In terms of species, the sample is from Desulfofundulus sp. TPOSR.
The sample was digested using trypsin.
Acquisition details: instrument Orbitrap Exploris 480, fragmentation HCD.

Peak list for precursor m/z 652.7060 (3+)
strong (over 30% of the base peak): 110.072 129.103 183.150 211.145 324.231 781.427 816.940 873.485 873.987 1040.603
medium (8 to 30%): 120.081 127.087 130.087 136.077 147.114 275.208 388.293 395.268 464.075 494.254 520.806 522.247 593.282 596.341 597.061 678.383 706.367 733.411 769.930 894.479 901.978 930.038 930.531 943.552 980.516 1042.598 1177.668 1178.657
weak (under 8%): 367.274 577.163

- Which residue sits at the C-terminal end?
  Lysine (K).

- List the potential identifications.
  PLLAPTWHPPISEELKK
Probability correct: 99%
Could also be: nothing close

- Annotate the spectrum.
  110.072 (Imm-H); 129.103 (y1-H2O); 130.087 (y1-NH3); 147.114 (y1); 183.150 (a2); 211.145 (b2); 275.208 (y2); 324.231 (b3); 367.274 (a4); 388.293 (y3); 395.268 (b4); 520.806 (y9 2+); 522.247 (int(PTWH)); 733.411 (y6); 781.427 (y13 2+); 816.940 (y14 2+); 873.485 (y15 2+); 873.987 (y15 2+ iso1); 930.038 (y16 2+); 930.531 (y16 2+ iso1); 943.552 (y8); 1040.603 (y9); 1177.668 (y10)

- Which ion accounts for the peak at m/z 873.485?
  The signal at m/z 873.485 is annotated y15 2+: the last 15 residues (LAPTWHPPISEELKK), charge 2+.

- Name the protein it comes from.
  CRISPR-associated protein TM1802 (Cas_TM1802) (SAMN02745219_03415, A0A1M6MEN3, Desulfofundulus thermosubterraneus), residues 264 to 280.